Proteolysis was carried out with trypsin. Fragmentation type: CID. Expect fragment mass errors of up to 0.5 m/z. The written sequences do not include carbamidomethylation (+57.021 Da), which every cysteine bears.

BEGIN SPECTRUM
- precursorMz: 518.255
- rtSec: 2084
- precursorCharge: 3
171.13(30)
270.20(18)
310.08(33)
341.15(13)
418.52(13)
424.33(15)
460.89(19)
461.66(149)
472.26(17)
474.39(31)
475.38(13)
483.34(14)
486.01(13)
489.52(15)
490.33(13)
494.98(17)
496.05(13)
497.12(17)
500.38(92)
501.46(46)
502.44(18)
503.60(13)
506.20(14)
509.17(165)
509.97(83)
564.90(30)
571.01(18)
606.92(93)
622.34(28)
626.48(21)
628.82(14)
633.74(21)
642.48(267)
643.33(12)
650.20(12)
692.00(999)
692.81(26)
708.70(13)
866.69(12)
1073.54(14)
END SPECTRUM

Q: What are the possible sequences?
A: AVVAAEDSGKAEDYK [confident, 99%]

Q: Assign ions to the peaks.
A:
* 171.13 = b2
* 310.08 = y2
* 461.66 = y13^3
* 500.38 = b11^2
* 564.90 = b12^2
* 606.92 = y11^2
* 622.34 = b13^2
* 642.48 = y12^2
* 692.00 = y13^2

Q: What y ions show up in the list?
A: y2, y11, y12 and y13.

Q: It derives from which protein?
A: Uncharacterized protein SAV0968 (SAV0968, Q99VC2), residues 63 to 77.

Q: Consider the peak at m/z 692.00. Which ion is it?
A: For m/z 692.00, the assignment is y13^2: the last 13 residues (VAAEDSGKAEDYK), charge 2+.

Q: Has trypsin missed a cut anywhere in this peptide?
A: The peptide has 1, after K10.